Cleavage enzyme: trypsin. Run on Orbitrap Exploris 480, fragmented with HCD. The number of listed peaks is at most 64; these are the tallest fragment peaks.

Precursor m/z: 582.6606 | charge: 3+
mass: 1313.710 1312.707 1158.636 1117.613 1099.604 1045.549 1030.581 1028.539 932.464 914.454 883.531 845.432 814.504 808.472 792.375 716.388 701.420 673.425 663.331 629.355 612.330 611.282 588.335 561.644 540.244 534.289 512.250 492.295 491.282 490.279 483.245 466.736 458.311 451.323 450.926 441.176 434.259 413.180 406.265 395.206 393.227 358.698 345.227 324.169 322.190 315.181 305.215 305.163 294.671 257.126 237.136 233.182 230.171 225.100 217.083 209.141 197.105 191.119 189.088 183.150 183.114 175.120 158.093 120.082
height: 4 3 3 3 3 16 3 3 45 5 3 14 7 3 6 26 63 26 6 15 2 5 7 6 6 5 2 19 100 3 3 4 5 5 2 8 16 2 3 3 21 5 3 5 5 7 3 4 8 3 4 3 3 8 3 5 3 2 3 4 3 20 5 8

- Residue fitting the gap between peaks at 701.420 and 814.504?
  Peak-to-peak difference 113.084; matches leucine or isoleucine (L/I), residue mass 113.084.

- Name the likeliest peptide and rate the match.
  [TMTpro]-EGPLLSESHVAFR
Conf.: 99%

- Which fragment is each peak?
  120.08 [immonium F] | 158.09 [y1-NH3] | 175.12 [y1] | 189.09 [internal-SE-CO] | 197.11 [internal-SH-CO] | 209.14 [internal-HV-CO] | 217.08 [internal-SE] | 225.10 [internal-SH] | 237.14 [internal-HV] | 305.16 [y2-NH3] | 305.22 [intact tag] | 315.18 [y5^2+] | 322.19 [y2] | 324.17 [internal-SHV] | 358.70 [y6^2+] | 393.23 [y3] | 395.21 [internal-SHVA] | 406.27 [a1] | 434.26 [b1] | 441.18 [internal-SESH] | 466.74 [y8^2+] | 491.28 [b2] | 492.30 [y4] | 588.34 [b3] | 612.33 [y5-NH3] | 629.36 [y5] | 673.43 [a4] | 701.42 [b4] | 716.39 [y6] | 814.50 [b5] | 845.43 [y7] | 883.53 [b6-H2O] | 914.45 [y8-H2O] | 932.46 [y8] | 1030.58 [b7] | 1045.55 [y9] | 1099.60 [b8-H2O] | 1117.61 [b8] | 1158.64 [y10] | 1312.71 [y12] | 1313.71 [y12 isotope]

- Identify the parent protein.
  Nuclear receptor subfamily 2 group C member 1 (Nr2c1, Q505F1), residues 352 to 364.

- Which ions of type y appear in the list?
  y1, y2, y3, y4, y5, y6, y7, y8, y9, y10 and y12.

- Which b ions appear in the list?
  b1, b2, b3, b4, b5, b7 and b8.

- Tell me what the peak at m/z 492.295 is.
  That's y4 at m/z 492.295, in other words the last 4 residues (VAFR), charge 1+.